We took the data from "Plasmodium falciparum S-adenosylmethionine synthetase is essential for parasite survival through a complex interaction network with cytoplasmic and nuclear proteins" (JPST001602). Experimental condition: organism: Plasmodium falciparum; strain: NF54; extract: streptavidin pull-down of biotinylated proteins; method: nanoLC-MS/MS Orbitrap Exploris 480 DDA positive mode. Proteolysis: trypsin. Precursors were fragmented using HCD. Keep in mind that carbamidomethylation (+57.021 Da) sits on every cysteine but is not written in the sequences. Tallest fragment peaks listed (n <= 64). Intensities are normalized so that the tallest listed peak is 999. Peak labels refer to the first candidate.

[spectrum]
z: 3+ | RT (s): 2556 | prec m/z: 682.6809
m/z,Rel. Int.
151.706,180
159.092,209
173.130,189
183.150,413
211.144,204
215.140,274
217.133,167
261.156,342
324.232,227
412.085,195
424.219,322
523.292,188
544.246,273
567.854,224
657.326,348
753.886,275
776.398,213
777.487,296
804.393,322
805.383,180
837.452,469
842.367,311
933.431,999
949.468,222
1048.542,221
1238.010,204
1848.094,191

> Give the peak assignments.
261.156 -> y2; 424.219 -> y3; 523.292 -> y4; 837.452 -> y7; 544.246 -> b4; 657.326 -> b5; 804.393 -> b6; 933.431 -> b7; 776.398 -> a6

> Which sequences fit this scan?
  REEEIFEYISNLVYNK (prob. 99%)

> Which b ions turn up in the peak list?
b4, b5, b6 and b7.

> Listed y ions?
y2, y3, y4 and y7.